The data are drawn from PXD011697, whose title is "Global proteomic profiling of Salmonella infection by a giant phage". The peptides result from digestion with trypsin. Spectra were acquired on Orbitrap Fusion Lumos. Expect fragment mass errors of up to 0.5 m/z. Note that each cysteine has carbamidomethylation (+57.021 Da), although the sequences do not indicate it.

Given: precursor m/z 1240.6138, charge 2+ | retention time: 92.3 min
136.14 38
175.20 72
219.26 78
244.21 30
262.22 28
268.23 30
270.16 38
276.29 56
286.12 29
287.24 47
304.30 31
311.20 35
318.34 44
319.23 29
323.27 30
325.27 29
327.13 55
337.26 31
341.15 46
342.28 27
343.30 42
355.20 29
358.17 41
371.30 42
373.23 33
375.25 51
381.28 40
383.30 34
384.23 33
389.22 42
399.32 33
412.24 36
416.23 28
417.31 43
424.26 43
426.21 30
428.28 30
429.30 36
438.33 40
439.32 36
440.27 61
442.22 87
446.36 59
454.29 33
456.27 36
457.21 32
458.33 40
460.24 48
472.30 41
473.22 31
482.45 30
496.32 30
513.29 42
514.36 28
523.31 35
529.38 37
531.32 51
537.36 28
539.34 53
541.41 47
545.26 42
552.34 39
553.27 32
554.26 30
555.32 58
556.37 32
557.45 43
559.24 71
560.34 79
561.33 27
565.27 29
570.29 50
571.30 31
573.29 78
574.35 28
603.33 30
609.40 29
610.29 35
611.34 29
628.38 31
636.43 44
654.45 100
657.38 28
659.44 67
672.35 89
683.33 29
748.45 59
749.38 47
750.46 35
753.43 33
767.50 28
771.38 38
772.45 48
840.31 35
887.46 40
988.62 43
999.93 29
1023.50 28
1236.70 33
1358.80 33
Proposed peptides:
* VDTGSVLVESAGETM[+15.9949]TDIVNAVTR	99%
Formula: C102H174N28O41S
Share of listed intensity explained: 26%
Bonds covered: 16 of 23
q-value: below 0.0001
Order not shown by the fragments: V1-G4, E9-G12, T14-M15
Peak labels: 672.35 b7, 442.22 b5-H2O, 560.34 y5, 175.20 y1, 559.24 b6, 659.44 y6, 446.36 y4, 276.29 y2, 375.25 y3, 772.45 y7, 460.24 b5, 988.62 y9, 887.46 y8, 771.38 b8, 373.23 b4, 1236.70 y11, 753.43 b8-H2O, 428.28 y4-H2O, 683.33 y12++, 355.20 b4-H2O, 561.33 y5 13C